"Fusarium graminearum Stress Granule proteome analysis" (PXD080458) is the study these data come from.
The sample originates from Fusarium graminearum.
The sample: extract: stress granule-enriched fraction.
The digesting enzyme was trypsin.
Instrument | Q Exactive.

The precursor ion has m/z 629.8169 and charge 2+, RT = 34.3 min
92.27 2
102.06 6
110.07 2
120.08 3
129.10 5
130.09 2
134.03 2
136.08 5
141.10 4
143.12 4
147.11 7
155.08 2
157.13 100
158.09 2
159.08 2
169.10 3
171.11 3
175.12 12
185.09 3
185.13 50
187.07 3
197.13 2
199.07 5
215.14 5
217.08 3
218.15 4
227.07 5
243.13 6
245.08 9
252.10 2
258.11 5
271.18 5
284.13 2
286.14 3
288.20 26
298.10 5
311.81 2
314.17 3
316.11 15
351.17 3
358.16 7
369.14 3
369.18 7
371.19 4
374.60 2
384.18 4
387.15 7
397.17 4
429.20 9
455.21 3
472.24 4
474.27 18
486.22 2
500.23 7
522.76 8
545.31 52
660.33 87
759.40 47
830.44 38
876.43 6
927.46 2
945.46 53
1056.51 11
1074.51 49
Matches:
  ALEDAVDAGEIR 99%
Formula: C52H87N15O21
Monoisotopic mass: 1257.6201 Da
Error: -0.7 ppm
Explained intensity: 84%
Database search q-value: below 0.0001
Neutral mass: 1257.619 Da
Order not fixed by the main ion series: A1-L2, G9-E10
Peaks accounted for: E immonium (102.06), internal AV-CO (143.12), a2 (157.13), y1-NH3 (158.09), internal DA-CO (159.08), internal AV (171.11), y1 (175.12), b2 (185.13), internal DA (187.07), internal LE-CO (215.14), internal ED-CO (217.08), internal ED-H2O (227.07), internal LE (243.13), internal ED (245.08), internal AGE (258.11), y2-NH3 (271.18), internal DAV (286.14), y2 (288.20), internal EDA-H2O (298.10), b3 (314.17), internal EDA (316.11), internal LED (358.16), internal AGEI (371.19), b4 (429.20), a5 (472.24), y4 (474.27), b5 (500.23), y5 (545.31), y6 (660.33), y7 (759.40), y8 (830.44), y9-H2O (927.46), y9 (945.46), y10 (1074.51)